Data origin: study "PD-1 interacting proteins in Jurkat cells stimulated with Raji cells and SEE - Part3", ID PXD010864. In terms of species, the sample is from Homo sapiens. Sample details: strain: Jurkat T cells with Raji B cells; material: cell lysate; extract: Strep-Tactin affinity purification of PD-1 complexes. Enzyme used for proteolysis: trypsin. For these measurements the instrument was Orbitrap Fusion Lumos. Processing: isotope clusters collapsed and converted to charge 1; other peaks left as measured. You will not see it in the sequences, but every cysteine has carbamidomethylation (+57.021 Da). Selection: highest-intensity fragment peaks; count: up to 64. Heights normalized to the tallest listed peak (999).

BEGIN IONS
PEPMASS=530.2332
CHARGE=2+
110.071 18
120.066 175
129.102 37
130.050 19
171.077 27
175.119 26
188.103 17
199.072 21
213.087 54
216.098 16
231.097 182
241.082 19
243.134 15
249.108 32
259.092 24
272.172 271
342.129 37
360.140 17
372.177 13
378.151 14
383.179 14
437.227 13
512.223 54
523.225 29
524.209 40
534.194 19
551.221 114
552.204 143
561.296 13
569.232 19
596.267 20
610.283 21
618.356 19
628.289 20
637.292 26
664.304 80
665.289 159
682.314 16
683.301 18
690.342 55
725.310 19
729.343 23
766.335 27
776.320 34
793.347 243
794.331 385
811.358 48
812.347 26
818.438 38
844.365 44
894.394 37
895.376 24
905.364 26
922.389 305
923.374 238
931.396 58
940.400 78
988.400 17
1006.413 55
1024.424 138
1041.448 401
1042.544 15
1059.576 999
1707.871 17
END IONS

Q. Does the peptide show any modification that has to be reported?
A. None to report.

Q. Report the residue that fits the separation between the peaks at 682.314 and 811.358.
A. The distance between the peaks is 129.044, which fits the residue mass of glutamate (E), 129.043.

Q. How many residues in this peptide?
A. It has 9 residues.

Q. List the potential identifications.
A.
* QSDTHLEET (confidence 99%)

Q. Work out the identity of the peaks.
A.
120.07	y1
249.11	y2
378.15	y3
628.29	y5
729.34	y6
844.37	y7
931.40	y8
216.10	b2
569.23	b5
682.31	b6
811.36	b7
940.40	b8
231.10	y2-H2O
360.14	y3-H2O
610.28	y5-H2O
199.07	b2-NH3
551.22	b5-H2O
552.20	b5-NH3
664.30	b6-H2O
665.29	b6-NH3
793.35	b7-H2O
794.33	b7-NH3
922.39	b8-H2O
923.37	b8-NH3
188.10	a2
241.08	int(EE-H2O)
243.13	int(LE)
259.09	int(EE)
372.18	int(LEE)
110.07	imm. H

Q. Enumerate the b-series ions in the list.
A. b2, b5, b6, b7 and b8.